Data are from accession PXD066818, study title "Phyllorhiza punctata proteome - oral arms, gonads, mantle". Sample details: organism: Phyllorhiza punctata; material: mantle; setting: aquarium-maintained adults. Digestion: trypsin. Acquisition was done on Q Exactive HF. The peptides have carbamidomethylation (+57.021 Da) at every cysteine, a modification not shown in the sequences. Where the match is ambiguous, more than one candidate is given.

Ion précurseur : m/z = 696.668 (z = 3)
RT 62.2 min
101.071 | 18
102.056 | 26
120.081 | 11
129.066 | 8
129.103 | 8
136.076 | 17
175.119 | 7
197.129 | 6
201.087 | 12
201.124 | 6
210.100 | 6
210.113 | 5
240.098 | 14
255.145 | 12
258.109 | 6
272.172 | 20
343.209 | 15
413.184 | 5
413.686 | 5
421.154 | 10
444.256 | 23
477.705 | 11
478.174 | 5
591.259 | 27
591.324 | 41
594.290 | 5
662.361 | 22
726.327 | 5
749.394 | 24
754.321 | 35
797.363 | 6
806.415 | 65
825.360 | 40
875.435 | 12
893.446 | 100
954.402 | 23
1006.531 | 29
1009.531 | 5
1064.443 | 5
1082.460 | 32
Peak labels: [(175.12, "y1"), (272.17, "y2"), (343.21, "y3"), (444.26, "y4"), (591.32, "y5"), (662.36, "y6"), (749.39, "y7"), (806.42, "y8"), (893.45, "y9"), (1006.53, "y10"), (421.15, "b3"), (478.17, "b4"), (591.26, "b5"), (754.32, "b6"), (825.36, "b7"), (954.40, "b8"), (1082.46, "b9"), (255.15, "y2-17"), (875.44, "y9-18"), (1064.44, "b9-18"), (726.33, "a6"), (797.36, "a7"), (201.09, "internal AE"), (201.12, "internal LS"), (240.10, "internal EQ-18"), (258.11, "internal EQ"), (594.29, "internal PYGLY"), (101.07, "imm(Q)"), (102.06, "imm(E)"), (120.08, "imm(F)"), (136.08, "imm(Y)")]
Top candidate: CPYGLYAEQLSGSAFTAPR (prob. 98%)
Modifications: only the fixed ones; Calculated monoisotopic mass: 2086.9782 Da; Explained intensity: 92%; Bonds covered: 16 of 18; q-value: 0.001; Order taken from the database: C1-Y3